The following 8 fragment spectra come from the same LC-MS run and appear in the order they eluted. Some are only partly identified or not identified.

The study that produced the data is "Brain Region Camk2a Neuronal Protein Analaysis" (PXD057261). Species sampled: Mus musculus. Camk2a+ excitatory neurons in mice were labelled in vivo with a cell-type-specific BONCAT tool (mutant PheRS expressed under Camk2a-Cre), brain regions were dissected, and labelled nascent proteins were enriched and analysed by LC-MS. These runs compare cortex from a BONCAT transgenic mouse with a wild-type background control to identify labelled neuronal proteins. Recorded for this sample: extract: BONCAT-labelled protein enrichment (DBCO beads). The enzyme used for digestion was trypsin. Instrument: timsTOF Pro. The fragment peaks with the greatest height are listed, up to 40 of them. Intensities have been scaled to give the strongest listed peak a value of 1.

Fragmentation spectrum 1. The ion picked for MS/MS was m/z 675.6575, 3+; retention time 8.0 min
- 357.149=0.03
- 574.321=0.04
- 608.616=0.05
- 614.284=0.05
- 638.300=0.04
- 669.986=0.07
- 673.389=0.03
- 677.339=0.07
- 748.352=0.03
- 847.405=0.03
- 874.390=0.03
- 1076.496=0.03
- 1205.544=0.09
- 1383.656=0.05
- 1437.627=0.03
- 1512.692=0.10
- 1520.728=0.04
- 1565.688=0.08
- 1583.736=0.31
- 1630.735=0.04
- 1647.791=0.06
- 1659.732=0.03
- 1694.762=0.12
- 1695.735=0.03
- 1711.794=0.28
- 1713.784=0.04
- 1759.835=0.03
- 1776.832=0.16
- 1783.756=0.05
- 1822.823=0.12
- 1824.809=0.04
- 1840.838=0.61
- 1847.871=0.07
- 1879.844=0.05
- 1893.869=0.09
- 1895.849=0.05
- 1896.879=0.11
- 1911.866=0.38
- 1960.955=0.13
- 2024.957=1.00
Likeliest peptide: no peptide assigned

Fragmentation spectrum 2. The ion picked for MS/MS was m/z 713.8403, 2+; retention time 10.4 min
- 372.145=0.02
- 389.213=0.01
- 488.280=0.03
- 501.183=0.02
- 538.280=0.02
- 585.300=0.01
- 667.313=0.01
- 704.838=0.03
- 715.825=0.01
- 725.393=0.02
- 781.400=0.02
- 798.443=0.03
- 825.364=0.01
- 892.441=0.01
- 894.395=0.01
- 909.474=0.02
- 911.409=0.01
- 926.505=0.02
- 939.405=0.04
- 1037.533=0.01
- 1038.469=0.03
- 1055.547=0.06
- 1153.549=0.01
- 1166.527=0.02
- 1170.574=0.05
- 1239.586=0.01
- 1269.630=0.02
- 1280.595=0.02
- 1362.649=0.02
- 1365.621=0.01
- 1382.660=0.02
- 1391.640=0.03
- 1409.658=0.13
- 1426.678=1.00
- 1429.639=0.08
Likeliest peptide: no reliable match

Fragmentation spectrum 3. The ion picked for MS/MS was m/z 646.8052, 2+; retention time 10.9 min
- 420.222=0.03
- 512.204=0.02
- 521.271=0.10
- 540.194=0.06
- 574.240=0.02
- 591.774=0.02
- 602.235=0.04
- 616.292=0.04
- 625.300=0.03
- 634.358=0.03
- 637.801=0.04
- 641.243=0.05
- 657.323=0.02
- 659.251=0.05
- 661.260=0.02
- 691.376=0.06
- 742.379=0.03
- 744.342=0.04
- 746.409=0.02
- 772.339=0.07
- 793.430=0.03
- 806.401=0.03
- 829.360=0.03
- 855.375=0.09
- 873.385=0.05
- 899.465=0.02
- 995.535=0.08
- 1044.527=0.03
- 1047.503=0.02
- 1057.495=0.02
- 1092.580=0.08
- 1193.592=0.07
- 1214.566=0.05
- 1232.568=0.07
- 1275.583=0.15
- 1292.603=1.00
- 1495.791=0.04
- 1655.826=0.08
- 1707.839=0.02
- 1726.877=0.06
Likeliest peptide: [-17.0265]-QRDKNM[+15.9949]TC[+57.0215]IK
Match probability: 0.35
Other possibilities: something unlisted - 0.65
What each peak is: 420.222 -> y3, 521.271 -> y4, 625.300 -> b5, 637.801 -> prec-18(2+), 744.342 -> a6, 772.339 -> b6, 855.375 -> b7-18, 873.385 -> b7, 1292.603 -> prec

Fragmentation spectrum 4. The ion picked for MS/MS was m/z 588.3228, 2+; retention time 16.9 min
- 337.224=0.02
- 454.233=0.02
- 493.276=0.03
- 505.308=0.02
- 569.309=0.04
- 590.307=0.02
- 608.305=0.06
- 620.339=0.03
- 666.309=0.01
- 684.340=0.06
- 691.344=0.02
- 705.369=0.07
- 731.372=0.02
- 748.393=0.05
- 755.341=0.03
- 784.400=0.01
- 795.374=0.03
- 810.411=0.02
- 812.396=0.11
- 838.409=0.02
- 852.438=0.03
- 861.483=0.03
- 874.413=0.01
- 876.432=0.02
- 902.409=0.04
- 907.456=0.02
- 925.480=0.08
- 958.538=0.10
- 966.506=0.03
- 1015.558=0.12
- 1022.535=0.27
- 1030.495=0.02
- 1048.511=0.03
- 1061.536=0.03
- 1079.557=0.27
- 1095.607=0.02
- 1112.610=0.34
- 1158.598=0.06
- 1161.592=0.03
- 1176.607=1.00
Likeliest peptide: no confident match

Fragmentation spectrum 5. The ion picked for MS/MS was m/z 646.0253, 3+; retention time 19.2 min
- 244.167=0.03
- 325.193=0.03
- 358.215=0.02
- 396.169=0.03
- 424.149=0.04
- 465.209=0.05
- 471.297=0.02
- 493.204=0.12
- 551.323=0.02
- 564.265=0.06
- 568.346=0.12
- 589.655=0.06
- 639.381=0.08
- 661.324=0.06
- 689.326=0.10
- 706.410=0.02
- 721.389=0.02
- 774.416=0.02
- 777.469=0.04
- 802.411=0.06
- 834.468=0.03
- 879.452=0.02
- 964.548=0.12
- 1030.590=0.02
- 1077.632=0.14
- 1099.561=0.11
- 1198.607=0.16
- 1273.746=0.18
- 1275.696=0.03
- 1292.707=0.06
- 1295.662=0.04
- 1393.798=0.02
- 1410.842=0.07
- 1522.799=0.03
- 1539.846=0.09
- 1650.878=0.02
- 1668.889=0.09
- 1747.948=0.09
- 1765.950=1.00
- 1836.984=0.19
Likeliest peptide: no reliable match

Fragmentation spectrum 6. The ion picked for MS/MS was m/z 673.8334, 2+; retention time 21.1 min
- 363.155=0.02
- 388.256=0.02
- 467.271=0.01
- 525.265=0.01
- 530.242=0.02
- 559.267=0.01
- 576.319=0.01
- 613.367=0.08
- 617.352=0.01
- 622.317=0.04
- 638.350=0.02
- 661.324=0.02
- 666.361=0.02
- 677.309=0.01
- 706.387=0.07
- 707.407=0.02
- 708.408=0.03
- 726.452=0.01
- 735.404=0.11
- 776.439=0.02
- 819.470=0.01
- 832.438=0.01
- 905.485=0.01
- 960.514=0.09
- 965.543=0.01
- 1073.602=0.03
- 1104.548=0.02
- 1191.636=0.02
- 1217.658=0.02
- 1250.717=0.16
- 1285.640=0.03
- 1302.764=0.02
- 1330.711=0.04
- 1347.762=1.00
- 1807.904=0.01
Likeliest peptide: unknown

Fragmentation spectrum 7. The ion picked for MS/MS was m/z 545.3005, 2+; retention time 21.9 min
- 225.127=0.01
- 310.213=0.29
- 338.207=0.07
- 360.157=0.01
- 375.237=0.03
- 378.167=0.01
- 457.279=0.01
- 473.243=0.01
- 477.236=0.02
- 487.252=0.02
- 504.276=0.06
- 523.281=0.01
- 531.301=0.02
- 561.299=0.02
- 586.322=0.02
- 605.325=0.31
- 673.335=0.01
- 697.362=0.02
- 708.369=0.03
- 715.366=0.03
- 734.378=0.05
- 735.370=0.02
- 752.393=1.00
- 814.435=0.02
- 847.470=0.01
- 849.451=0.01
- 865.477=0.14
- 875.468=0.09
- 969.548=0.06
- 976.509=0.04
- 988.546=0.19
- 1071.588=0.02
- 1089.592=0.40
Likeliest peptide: TNRLTESIR
Match probability: 0.65
Other possibilities: something unlisted - 0.35
What each peak is: 375.237 -> y3, 487.252 -> y4-17, 504.276 -> y4, 586.322 -> b5, 605.325 -> y5, 697.362 -> b6-18, 715.366 -> b6, 988.546 -> y8, 1089.592 -> prec

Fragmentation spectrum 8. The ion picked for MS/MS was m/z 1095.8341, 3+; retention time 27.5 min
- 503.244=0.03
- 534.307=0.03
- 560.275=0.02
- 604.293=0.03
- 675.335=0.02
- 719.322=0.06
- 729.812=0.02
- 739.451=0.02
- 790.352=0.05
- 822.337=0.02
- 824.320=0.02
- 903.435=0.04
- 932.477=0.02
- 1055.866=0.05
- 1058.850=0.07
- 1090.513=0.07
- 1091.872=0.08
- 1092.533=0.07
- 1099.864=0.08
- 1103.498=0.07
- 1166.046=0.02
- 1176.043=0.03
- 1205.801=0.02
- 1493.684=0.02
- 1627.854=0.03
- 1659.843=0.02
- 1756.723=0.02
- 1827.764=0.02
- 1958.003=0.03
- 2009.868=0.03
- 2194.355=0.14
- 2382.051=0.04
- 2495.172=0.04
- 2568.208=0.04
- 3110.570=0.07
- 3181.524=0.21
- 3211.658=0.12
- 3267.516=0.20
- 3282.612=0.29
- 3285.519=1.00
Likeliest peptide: none found